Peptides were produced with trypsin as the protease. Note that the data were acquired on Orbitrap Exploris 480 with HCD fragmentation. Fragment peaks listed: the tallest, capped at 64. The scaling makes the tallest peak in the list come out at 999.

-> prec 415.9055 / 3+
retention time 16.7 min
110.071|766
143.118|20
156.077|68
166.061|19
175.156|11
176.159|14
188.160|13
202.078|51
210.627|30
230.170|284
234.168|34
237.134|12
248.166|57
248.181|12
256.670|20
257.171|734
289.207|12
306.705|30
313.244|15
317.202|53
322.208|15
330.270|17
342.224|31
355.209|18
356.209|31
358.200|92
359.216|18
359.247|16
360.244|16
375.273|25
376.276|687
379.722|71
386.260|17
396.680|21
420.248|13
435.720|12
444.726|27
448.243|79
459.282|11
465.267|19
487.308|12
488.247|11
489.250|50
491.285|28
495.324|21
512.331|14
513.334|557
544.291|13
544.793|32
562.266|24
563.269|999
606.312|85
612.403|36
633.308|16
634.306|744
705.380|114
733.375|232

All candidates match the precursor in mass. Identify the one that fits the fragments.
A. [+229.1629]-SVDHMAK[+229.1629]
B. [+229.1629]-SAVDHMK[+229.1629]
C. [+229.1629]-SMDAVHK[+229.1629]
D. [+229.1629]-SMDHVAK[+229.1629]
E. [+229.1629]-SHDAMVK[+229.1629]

C, that is, [+229.1629]-SMDAVHK[+229.1629].

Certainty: almost certain
Fragment ions: {"immonium H": 110.07, "tag ion": 230.17, "internal VH": 237.13, "y2(2+)": 257.17, "a1": 289.21, "y3(2+)": 306.71, "b1": 317.20, "y4(2+)": 342.22, "y1-17": 359.25, "y1": 376.28, "a2": 420.25, "b6(2+)": 435.72, "b2": 448.24, "y2-18": 495.32, "y2": 513.33, "b3": 563.27, "a4": 606.31, "y3": 612.40, "b4": 634.31, "a5": 705.38, "b5": 733.38}